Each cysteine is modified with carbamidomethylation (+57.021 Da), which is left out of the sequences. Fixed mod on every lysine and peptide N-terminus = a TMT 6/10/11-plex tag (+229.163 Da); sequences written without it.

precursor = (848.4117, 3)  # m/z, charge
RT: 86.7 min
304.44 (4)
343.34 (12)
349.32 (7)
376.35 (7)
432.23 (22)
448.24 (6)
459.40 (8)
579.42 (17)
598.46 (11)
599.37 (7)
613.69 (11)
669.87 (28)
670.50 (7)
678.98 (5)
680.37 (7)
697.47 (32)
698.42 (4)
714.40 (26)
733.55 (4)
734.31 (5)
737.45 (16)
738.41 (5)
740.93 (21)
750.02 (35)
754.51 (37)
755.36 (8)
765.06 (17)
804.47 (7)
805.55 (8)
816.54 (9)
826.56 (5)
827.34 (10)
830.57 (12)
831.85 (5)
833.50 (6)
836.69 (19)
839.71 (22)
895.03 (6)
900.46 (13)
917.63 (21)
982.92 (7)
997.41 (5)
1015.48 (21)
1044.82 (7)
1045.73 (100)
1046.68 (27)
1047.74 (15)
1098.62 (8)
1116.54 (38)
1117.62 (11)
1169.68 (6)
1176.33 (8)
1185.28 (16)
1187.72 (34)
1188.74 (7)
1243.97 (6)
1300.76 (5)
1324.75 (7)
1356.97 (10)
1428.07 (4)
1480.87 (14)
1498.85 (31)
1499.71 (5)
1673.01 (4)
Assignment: IPSAVGYQPTLATDM[+31.9898]GTM[+15.9949]QER
Reliability: fairly high
Modified residues: dioxidation on M15 and oxidation on M18 | Elemental formula: C104[13C]4H176N27[15N]O38S2 | Precursor error: -4.5 ppm | Share of listed intensity explained: 74% | Bonds covered: 16 of 20 | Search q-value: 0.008 | From protein: ATP synthase F(1) complex catalytic subunit beta, mitochondrial (Atp5f1b, P56480) | Protein's organism: Mus musculus | Measured neutral mass: 2542.213 Da | Residues the ladder does not order: P2-A4, P9-T10, Q19-E20
Peaks accounted for:
m/z 432.23: y3
m/z 579.42: y4
m/z 680.37: y5
m/z 737.45: y6
m/z 900.46: y7
m/z 1015.48: y8
m/z 1116.54: y9
m/z 1187.72: y10
m/z 1300.76: y11
m/z 1498.85: y13
m/z 750.02: y13^2
m/z 343.34: b1
m/z 598.46: b4
m/z 697.47: b5
m/z 349.32: b5^2
m/z 754.51: b6
m/z 917.63: b7
m/z 459.40: b7^2
m/z 1045.73: b8
m/z 1243.97: b10
m/z 1356.97: b11
m/z 678.98: b11^2
m/z 1428.07: b12
m/z 714.40: b12^2
m/z 765.06: b13^2
m/z 1185.28: b20^2
m/z 997.41: y8-H2O
m/z 740.93: y13-H2O^2
m/z 613.69: b10-H2O^2
m/z 895.03: b15-H2O^2
m/z 1176.33: b20-H2O^2
m/z 698.42: b5 iso1
m/z 738.41: y6 iso1
m/z 755.36: b6 iso1
m/z 1046.68: b8 iso1
m/z 1117.62: y9 iso1
m/z 1188.74: y10 iso1
m/z 1499.71: y13 iso1

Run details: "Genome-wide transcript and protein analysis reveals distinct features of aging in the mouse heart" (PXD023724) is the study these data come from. Organism: Mus musculus. The sample: strain: Diversity Outbred; material: heart; mixed in run: 10 mice of ages 6, 12 and 18 months, both sexes. Digestion protease: trypsin. Fragmentation was carried out by CID, with Orbitrap Fusion as the instrument. MS2 resolution: low (0.5 m/z tolerance).